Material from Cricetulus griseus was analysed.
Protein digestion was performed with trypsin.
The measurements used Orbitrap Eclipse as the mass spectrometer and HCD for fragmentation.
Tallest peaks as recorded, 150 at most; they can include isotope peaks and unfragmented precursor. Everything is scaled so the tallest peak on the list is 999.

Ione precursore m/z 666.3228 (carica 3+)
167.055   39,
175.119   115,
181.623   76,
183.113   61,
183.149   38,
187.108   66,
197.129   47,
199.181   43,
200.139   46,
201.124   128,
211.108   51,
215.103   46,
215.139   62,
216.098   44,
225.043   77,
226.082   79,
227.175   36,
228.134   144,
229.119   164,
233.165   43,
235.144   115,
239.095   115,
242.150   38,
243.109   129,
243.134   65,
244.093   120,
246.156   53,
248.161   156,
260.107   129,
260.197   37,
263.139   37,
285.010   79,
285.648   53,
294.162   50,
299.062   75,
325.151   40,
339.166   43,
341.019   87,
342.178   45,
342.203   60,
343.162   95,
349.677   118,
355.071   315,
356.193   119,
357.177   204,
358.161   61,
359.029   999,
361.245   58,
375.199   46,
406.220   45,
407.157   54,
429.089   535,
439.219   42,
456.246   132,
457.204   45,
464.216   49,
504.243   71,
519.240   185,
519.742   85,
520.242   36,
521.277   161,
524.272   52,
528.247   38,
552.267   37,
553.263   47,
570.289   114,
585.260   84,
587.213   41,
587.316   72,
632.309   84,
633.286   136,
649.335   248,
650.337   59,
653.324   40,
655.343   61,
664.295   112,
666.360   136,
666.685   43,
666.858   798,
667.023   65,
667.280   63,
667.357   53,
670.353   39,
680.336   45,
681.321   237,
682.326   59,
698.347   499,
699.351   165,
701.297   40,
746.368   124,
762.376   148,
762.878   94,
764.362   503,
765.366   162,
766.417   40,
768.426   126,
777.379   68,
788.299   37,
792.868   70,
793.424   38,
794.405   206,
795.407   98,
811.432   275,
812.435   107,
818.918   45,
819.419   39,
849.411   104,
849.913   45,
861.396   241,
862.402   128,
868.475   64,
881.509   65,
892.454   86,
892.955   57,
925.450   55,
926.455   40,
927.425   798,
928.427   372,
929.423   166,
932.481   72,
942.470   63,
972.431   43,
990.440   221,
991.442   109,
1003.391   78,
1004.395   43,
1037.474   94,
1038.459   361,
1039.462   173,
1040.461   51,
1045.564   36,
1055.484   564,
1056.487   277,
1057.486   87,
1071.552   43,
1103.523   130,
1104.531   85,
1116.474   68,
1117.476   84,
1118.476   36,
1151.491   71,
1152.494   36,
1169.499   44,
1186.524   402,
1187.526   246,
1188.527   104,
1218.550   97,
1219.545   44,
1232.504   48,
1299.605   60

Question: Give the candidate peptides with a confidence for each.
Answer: INEVNQLMQYDQC[Carbamidomethyl]LTK
Conf.: almost certain

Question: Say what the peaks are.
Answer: 197.129 [internal LT-H2O] | 200.139 [a2] | 201.124 [internal EV-CO] | 211.108 [b2-NH3] | 215.139 [internal LT] | 216.098 [internal NE-CO] | 226.082 [internal NE-H2O] | 228.134 [b2] | 229.119 [internal EV] | 242.150 [internal QL] | 243.109 [internal NQ] | 244.093 [internal NE] | 248.161 [y2] | 260.107 [internal MQ] | 325.151 [internal NEV-H2O] | 339.166 [b3-H2O] | 342.178 [internal VNQ] | 343.162 [internal NEV] | 356.193 [internal NQL] | 357.177 [b3] | 361.245 [y3] | 407.157 [internal QYD] | 439.219 [b4-NH3] | 456.246 [b4] | 457.204 [internal NEVN] | 464.216 [y7++] | 519.240 [y8-H2O++] | 519.742 [y8-H2O++ isotope] | 520.242 [y8-H2O++ 2nd isotope] | 521.277 [y4] | 528.247 [y8++] | 553.263 [b5-NH3] | 570.289 [b5] | 632.309 [y5-NH3] | 649.335 [y5] | 650.337 [y5 isotope] | 670.353 [a6] | 680.336 [b6-H2O] | 681.321 [b6-NH3] | 682.326 [b6-NH3 isotope] | 698.347 [b6] | 699.351 [b6 isotope] | 764.362 [y6] | 765.366 [y6 isotope] | 793.424 [b7-H2O] | 794.405 [b7-NH3] | 795.407 [b7-NH3 isotope] | 811.432 [b7] | 812.435 [b7 isotope] | 925.450 [b8-NH3] | 926.455 [b8-NH3 isotope] | 927.425 [y7] | 928.427 [y7 isotope] | 929.423 [y7 2nd isotope] | 942.470 [b8] | 1037.474 [y8-H2O] | 1038.459 [y8-NH3] | 1039.462 [y8-NH3 isotope] | 1040.461 [y8-NH3 2nd isotope] | 1055.484 [y8] | 1056.487 [y8 isotope] | 1057.486 [y8 2nd isotope] | 1169.499 [y9-NH3] | 1186.524 [y9] | 1187.526 [y9 isotope] | 1188.527 [y9 2nd isotope] | 1299.605 [y10]